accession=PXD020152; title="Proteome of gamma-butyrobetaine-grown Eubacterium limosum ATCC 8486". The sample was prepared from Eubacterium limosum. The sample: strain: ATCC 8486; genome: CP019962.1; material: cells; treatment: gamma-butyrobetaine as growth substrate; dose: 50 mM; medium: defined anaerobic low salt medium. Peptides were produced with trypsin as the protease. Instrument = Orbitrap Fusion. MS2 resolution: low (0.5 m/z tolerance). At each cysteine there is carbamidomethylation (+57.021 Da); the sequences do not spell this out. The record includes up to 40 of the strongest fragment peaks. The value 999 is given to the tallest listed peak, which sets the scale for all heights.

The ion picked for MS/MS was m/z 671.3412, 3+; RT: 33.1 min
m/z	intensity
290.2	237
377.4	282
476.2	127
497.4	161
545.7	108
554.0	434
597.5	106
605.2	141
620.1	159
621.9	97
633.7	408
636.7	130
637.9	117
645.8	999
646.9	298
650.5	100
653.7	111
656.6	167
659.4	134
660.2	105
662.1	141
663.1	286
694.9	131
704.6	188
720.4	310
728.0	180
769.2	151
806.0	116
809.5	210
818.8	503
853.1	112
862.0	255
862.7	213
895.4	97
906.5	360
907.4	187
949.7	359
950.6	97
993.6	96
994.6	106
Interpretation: IVHDSLVSAALWDEVSDR
Probability correct: 99%
Mods: none
Formula: C88H138N24O30
Precursor error: +0.3 ppm
Intensity explained: 53%
Organism: Eubacterium limosum
Precursor neutral mass: 2011.002 Da
Residues whose order the peaks leave open: V2-A9, D17-R18
Peak annotations: 290.2 is y2; 377.4 is y3; 476.2 is y4; 497.4 is b10++; 545.7 is y9++; 554.0 is b11++; 633.7 is y17+++; 704.6 is b13++; 720.4 is y6; 769.2 is b14++; 809.5 is b15-H2O++; 818.8 is b15++; 853.1 is b16-H2O++; 862.0 is b16++; 906.5 is y7; 907.4 is y7 iso1; 949.7 is y17++; 993.6 is b10